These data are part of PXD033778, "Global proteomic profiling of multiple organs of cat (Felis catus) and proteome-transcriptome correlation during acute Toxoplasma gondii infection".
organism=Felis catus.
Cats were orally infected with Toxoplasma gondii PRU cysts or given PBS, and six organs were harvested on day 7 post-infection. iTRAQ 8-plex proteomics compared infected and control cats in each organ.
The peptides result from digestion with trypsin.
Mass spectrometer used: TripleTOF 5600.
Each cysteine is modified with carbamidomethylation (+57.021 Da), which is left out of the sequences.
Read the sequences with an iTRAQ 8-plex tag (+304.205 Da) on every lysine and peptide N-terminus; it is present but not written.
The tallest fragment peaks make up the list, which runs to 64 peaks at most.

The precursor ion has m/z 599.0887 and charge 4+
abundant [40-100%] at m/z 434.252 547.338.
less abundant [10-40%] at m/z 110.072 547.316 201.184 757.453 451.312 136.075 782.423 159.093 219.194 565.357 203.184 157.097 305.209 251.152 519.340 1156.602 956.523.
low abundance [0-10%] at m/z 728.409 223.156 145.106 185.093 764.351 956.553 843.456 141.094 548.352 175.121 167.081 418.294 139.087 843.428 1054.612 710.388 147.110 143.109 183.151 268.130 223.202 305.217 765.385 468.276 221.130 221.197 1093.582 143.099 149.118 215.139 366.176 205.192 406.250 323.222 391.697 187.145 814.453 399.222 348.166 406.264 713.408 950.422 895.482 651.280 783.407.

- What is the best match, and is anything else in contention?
  ELPSTLLELHLDYNK (confident)

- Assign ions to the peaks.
  imm(H)	110.072
imm(Y)	136.075
intact tag	305.209
internal HLD	366.176
internal LPST	399.222
a(1)	406.264
b(1)	434.252
y(1)	451.312
a(2)	519.340
b(2)	547.338
y(2)	565.357
b(4)-H2O	713.408
y(3)	728.409
b(5)-H2O	814.453
y(4)	843.456
y(5)	956.523
y(6)	1093.582

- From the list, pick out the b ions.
  b1 and b2.